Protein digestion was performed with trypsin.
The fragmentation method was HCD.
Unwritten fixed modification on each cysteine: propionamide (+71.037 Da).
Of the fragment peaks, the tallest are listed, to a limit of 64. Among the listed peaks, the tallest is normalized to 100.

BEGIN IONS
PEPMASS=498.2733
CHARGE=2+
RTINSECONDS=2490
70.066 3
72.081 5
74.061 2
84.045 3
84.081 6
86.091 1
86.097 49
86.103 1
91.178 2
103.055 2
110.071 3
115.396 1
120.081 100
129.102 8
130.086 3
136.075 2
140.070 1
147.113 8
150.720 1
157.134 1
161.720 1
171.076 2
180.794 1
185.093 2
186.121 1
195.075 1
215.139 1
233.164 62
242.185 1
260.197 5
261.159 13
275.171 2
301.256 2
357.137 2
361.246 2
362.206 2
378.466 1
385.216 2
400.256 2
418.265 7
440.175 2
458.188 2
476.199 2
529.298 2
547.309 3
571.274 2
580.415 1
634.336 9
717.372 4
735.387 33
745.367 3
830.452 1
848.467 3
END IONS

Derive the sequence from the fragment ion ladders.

Precursor: m/z 498.2733; charge: 2+; neutral mass: 994.532 Da.

Series: y; read from: C-terminus; start: water plus a proton (19.018):
y1 147.113: +128.095 = K
y2 260.197: +113.084 = L/I
y3 361.246: +101.049 = T
y4 418.265: +57.019 = G
y5 547.309: +129.044 = E
y6 634.336: +87.027 = S
y7 735.387: +101.051 = T
y8 848.467: +113.080 = L/I
Interval from the last y ion to the full peptide (MH+): 147.07 = F

b series, reading in from the N-terminus, initial value a proton (1.007):
b2 261.159: +260.152 = possibly F + L/I (order not shown)
b3 362.206: +101.047 = T

Result: FLTSEGTLK, 994.534 Da (calculated). The mass differences alone cannot distinguish L from I.

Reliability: near certain
Assigned peaks: 147.113 is y1 +K, 260.197 is y2 +L, 361.246 is y3 +T, 418.265 is y4 +G, 547.309 is y5 +E, 634.336 is y6 +S, 735.387 is y7 +T, 848.467 is y8 +L, 261.159 is b2 +FL, 362.206 is b3 +T, 129.102 is y1-H2O, 130.086 is y1-NH3, 242.185 is y2-H2O, 400.256 is y4-H2O, 529.298 is y5-H2O, 717.372 is y7-H2O, 830.452 is y8-H2O, 233.164 is a2, 215.139 is int. LT, 74.061 is Imm-T, 84.045 is Imm-E-H2O, 84.081 is Imm-K-NH3, 86.097 is Imm-L/I, 120.081 is Imm-F